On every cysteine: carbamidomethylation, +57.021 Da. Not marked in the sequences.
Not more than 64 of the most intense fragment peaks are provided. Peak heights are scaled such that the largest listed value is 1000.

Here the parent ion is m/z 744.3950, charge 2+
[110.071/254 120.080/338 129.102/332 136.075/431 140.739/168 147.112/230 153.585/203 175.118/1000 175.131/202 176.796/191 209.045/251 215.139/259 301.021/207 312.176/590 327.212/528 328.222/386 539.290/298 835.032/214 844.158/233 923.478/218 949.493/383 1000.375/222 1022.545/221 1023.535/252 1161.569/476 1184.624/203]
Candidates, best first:
#1 LGRPDEALAVYQR (0.90)
Elemental formula: C65H106N20O20
Explained intensity: 43%
Bonds covered: 5 of 12
Organism: Nitrospira moscoviensis
Observed mass: 1486.775 Da
Residues the ladder does not order: L1-R3, P4-D5, E6-A9, Y11-Q12
Identified fragments:
- y1, 175.118
- y8, 949.493
- y10, 1161.569
- b3, 327.212
- b5, 539.290
- b9, 923.478
- b10, 1022.545
- Imm-Y, 136.075

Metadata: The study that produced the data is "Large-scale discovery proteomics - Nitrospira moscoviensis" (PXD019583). In terms of species, the sample is from Nitrospira moscoviensis. Conditions of this sample: run type: fraction series; strain: M-1; genome: NZ_CP011801.1; material: cells; medium: NOB mineral salts medium with nitrite; setting: membrane bioreactor, steady state; extract: soluble protein fraction, high pH reversed-phase fractionated; fraction: high pH fraction 4. Digest: trypsin. MS used: Q Exactive.